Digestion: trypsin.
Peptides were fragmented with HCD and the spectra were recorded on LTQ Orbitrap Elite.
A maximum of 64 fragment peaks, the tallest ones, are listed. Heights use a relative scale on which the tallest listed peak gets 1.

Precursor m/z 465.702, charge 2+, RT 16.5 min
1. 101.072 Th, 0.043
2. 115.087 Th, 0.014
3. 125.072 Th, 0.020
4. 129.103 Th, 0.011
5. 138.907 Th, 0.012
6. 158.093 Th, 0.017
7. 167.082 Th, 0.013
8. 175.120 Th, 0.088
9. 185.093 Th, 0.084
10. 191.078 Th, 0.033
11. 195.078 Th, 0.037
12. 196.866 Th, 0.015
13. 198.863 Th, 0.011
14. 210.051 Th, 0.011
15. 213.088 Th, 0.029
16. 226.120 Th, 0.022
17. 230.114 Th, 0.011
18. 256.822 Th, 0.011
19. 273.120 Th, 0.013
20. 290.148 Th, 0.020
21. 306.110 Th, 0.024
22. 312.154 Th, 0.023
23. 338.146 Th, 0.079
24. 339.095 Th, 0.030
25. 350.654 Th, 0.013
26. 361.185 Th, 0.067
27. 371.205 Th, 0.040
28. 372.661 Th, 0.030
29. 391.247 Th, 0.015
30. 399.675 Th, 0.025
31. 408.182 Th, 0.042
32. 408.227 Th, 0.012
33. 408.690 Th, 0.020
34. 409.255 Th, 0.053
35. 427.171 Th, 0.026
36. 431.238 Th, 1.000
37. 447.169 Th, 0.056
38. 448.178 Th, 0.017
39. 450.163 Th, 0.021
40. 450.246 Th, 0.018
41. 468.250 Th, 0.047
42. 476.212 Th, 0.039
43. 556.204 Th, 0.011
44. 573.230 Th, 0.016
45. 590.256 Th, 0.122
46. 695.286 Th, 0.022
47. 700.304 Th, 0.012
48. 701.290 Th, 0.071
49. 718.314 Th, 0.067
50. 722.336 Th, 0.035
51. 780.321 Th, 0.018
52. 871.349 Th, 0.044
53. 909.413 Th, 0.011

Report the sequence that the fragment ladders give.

A precursor at m/z 465.702 with charge 2+ means a neutral mass of 929.389 Da.

Starting from water plus a proton (19.018), the y series reads from the C-terminus:
y1 175.120: +156.102 = R
y2 290.148: +115.028 = D
y3 361.185: +71.037 = A
y4 476.212: +115.027 = D
y5 590.256: +114.044 = N
y6 718.314: +128.058 = Q
Remaining mass between the last y ion and MH+: 212.08 = possibly D + P (order not shown)

These singly charged ions give only part of the sequence: <gap 212.08>QNDADR.

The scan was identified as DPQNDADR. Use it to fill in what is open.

DP weighs 212.080, for the gap of 212.08.
Peptide mass: 929.384 Da (calculated).

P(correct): 0.99
Fragment ions: 101.072 [imm. Q], 158.093 [y1-17], 175.120 [y1], 185.093 [a2], 195.078 [b2-18], 213.088 [b2], 273.120 [y2-17], 290.148 [y2], 350.654 [y6-18^2+], 361.185 [y3], 399.675 [y7-17^2+], 476.212 [y4], 573.230 [y5-17], 590.256 [y5], 700.304 [y6-18], 701.290 [y6-17], 718.314 [y6]